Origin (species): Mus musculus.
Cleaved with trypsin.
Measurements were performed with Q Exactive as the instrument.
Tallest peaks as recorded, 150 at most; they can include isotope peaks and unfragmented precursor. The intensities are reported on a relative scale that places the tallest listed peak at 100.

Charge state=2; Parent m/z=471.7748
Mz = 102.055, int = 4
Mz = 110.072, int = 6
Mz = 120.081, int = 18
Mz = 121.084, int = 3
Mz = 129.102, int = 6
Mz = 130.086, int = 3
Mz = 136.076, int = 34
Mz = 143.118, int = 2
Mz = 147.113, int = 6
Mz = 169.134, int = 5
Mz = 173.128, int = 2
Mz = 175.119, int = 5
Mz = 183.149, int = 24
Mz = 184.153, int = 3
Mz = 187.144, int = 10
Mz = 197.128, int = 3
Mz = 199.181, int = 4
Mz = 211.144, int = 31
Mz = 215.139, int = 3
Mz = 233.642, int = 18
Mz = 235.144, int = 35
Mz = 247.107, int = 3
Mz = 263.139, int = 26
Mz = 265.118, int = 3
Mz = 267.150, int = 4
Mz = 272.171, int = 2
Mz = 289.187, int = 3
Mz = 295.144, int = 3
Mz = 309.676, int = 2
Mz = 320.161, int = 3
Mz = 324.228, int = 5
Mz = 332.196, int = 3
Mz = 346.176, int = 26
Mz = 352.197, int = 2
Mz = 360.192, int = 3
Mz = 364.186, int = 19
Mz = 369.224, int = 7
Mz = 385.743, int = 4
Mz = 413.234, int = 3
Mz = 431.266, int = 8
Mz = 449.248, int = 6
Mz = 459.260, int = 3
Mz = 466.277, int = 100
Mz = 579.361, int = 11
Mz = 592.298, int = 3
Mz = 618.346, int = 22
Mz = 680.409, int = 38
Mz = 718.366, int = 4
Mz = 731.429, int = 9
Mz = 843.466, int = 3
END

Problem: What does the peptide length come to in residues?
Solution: 8 residues.

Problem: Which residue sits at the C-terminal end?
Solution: R (arginine).

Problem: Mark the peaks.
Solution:
- y1 +R, 175.119
- y2 +P, 272.171
- y3 +P, 369.224
- y4 +P, 466.277
- y4^2, 233.642
- y5 +I, 579.361
- y6 +T, 680.409
- y7 +Y, 843.466
- b2 +VY, 263.139
- b3 +T, 364.186
- y3-NH3, 352.197
- y4-NH3, 449.248
- y6-NH3^2, 332.196
- y7-H2O^2, 413.234
- b3-H2O, 346.176
- b4-H2O, 459.260
- a2, 235.144
- int IP-CO, 183.149
- int TI-CO, 187.144
- int TI-H2O, 197.128
- int IP, 211.144
- int TI, 215.139
- int YT-H2O, 247.107
- int YT, 265.118
- imm. Y, 136.076
- int IP-CO iso1, 184.153

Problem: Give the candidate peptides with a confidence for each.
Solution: VYTIPPPR, 0.99

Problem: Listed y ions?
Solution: y1, y2, y3, y4, y5, y6 and y7.

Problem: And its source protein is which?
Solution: Ig gamma-3 chain C region (P03987), residues 230 to 237 (other genes whose proteins hold it: 1).

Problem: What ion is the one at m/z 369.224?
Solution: m/z 369.224, ion y3, the last 3 residues (PPR), charge 1+.